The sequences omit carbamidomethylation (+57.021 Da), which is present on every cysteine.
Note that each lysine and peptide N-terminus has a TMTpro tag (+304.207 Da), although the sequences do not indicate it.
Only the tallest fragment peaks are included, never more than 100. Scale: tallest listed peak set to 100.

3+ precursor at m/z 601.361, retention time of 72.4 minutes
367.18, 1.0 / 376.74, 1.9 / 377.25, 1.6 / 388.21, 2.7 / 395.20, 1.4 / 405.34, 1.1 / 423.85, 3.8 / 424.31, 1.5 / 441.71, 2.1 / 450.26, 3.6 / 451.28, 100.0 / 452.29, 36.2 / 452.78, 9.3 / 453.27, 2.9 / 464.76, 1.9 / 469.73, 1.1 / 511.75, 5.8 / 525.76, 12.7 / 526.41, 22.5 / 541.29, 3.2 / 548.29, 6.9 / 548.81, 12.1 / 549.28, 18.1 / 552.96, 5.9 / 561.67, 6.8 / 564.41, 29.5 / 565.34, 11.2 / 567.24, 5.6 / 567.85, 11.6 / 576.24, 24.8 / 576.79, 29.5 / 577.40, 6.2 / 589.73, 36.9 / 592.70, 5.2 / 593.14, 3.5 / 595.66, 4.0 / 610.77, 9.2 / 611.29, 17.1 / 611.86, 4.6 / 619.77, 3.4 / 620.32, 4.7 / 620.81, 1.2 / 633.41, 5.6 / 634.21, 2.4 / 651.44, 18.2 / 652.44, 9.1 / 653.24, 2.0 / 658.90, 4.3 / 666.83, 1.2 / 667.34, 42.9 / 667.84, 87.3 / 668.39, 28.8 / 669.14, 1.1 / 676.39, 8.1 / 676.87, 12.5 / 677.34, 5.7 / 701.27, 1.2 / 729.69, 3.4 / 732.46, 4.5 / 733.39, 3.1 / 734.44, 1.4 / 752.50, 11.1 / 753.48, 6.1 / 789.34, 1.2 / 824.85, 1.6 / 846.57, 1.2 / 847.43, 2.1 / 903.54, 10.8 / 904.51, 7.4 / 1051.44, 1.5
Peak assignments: y1 +K 451.28; y2 +L 564.41; y3 +S 651.44; y4 +T 752.50; y5 2+ +F 450.26; b4 732.46; b6 2+ +GG 423.85; b7 +G 903.54; b8 2+ +F 525.76; b11 2+ +TSL 676.87; b10-H2O 2+ 610.77; b11-H2O 2+ 667.84; y2 M+1 565.34; y3 M+1 652.44; y4 M+1 753.48; b7 M+1 904.51
First choice: TVQVGGGFTSLK
Estimated confidence: 0.99
Also possible: none found
Calculated mass: 1801.0595 Da
Bond coverage: 7 of 11
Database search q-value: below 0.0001
Stretches of unproven order: T1-V4

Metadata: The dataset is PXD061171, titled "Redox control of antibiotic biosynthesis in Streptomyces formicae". Organism(s): Streptomyces formicae. Recorded for this sample: material: whole-cell biomass; medium: SFM agar; time: 5 days growth. Protein digestion was performed with trypsin. Spectra were acquired by CID fragmentation; the instrument was Orbitrap Eclipse. MS2 resolution: low (0.5 m/z tolerance).